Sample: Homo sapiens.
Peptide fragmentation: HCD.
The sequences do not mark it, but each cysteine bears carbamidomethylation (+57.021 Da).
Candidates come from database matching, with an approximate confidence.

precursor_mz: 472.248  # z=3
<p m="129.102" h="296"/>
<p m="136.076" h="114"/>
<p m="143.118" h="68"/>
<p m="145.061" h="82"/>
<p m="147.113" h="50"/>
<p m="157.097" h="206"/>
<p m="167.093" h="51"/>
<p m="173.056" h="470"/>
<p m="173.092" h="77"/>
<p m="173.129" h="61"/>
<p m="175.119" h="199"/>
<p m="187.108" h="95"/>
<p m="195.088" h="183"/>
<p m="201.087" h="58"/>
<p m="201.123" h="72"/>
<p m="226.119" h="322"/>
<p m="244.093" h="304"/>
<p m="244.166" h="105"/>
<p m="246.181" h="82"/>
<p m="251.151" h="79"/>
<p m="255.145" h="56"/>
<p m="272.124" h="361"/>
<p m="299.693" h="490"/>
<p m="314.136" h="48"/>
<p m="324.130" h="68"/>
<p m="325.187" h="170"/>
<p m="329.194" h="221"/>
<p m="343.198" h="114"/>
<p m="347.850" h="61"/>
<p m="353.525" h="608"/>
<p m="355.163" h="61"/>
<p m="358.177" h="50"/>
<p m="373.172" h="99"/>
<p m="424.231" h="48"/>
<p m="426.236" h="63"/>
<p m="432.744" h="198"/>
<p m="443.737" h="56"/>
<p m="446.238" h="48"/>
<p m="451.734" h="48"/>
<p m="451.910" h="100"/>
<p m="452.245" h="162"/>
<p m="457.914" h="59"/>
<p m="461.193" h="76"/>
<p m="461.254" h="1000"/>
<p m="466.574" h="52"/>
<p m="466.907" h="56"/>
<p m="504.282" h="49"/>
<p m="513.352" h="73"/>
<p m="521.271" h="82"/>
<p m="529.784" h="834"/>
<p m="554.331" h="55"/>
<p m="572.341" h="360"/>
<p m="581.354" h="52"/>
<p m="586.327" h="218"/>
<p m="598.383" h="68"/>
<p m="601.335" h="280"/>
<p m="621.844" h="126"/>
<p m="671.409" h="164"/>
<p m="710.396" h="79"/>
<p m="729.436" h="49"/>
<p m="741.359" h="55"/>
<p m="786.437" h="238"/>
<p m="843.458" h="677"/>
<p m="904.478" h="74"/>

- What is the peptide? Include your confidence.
  * (carb)-EALHGHELRPGR (0.99)

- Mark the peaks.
  145.061 a1 | 167.093 internal-HG-CO | 173.056 b1 | 175.119 y1 | 195.088 internal-HG | 244.093 b2 | 251.151 internal-LH | 299.693 y5++ | 324.130 internal-GHE | 329.194 y3 | 353.525 y9+++ | 424.231 y7-NH3++ | 432.744 y7++ | 452.245 y8-H2O++ | 461.193 internal-HGHE | 461.254 y8++ | 466.574 parent-NH3+++ | 466.907 parent-NH3+++ iso1 | 521.271 y9-NH3++ | 529.784 y9++ | 581.354 y5-NH3 | 586.327 y10++ | 598.383 y5 | 621.844 y11++ | 710.396 y6-NH3 | 904.478 y8-NH3